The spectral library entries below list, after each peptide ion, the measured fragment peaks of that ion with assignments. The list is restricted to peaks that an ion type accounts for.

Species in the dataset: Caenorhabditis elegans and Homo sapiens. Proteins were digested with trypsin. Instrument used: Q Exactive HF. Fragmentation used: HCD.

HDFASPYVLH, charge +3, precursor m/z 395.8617
86.10:100 (L/I immonium),
88.04:4 (D immonium),
110.07:71 (H immonium),
120.08:38 (F immonium),
136.08:24 (Y immonium),
156.08:68 (y(1)),
185.16:8 (internal-VL-CO),
213.16:6 (internal-VL),
233.13:14 (internal-PY-CO),
235.14:4 (internal-YV-CO),
251.15:8 (y(2)-H2O),
253.09:38 (b(2)),
261.12:19 (internal-PY),
263.14:5 (internal-YV),
269.16:27 (y(2)),
314.68:11 (y(5)++),
360.19:13 (internal-PYV),
368.23:9 (y(3)),
382.15:17 (b(3)-H2O),
400.16:23 (b(3)),
471.20:15 (b(4)),
531.29:8 (y(4)),
540.22:8 (b(5)-H2O),
558.23:5 (b(5))
Est. probability: 99%